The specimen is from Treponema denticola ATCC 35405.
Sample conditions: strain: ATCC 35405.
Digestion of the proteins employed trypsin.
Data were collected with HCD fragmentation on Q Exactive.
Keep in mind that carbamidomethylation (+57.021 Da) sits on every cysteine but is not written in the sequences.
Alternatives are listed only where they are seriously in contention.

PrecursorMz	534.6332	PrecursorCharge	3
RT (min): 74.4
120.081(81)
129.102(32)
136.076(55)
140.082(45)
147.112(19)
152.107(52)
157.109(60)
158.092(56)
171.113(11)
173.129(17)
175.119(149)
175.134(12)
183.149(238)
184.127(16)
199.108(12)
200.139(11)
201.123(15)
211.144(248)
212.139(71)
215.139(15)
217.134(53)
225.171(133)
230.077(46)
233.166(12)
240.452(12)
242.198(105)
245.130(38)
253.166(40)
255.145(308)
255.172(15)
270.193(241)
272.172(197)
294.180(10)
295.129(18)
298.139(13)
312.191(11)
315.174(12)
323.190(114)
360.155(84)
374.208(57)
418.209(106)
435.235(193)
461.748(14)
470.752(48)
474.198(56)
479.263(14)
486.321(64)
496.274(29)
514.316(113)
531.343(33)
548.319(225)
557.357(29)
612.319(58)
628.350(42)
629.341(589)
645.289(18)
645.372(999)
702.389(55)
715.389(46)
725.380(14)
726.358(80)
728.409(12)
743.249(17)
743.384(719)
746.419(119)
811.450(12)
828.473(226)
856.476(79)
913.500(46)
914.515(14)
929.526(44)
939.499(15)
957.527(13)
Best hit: RIPFDNLTPLYPR (0.99)
Modified residues: none | Elemental formula: C75H116N20O19 | Monoisotopic mass: 1600.8726 Da | Cleavages seen: 11 of 12 | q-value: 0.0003 | Organism: Treponema denticola
Assigned peaks:
120.081 immonium F
136.076 immonium Y
157.109 y1-H2O
158.092 y1-NH3
171.113 internal TP-CO
175.119 y1
183.149 internal IP-CO
184.127 b3^2+
199.108 internal TP
211.144 internal IP
215.139 internal LT
217.134 internal PF-CO
230.077 internal DN
242.198 a2
245.130 internal PF
253.166 b2-NH3
255.145 y2-NH3
270.193 b2
272.172 y2
294.180 internal LTP-H2O
312.191 internal LTP
315.174 b5^2+
323.190 y5^2+
360.155 internal PFD
374.208 internal PLY
418.209 y3-NH3
435.235 y3
470.752 b8-NH3^2+
474.198 internal PFDN
479.263 b8^2+
486.321 a4
514.316 b4
548.319 y4
612.319 b5-NH3
628.350 y5-NH3
629.341 b5
645.372 y5
715.389 a6
725.380 b6-H2O
726.358 b6-NH3
728.409 y6-H2O
743.384 b6
746.419 y6
828.473 a7
856.476 b7
939.499 b8-H2O